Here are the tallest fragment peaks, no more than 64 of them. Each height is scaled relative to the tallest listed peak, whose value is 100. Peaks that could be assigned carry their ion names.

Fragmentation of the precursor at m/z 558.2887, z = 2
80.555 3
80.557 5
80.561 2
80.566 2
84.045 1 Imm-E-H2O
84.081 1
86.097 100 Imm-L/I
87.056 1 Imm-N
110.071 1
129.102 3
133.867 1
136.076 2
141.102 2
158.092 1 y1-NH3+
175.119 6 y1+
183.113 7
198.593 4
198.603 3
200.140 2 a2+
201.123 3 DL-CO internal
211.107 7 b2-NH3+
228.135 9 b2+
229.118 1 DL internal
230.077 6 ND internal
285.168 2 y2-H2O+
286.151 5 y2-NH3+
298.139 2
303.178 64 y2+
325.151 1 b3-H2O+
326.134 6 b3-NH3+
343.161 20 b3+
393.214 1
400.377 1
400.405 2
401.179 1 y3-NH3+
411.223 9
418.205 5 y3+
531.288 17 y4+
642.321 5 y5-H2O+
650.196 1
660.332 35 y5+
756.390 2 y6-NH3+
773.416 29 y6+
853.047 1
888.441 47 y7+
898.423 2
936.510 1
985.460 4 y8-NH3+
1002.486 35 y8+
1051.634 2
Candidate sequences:
1. INDLELDQR 99%
Calculated mass: 1114.5619 Da | Bonds covered: 8 of 8 | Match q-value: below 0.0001 | Source protein: Putative prefoldin subunit 2 (G4VFN5) | Species: Schistosoma mansoni | Neutral mass: 1114.563 Da | Residues whose order the peaks leave open: none

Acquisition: Sampled organism(s): Schistosoma mansoni. Peptides were generated by digestion with trypsin.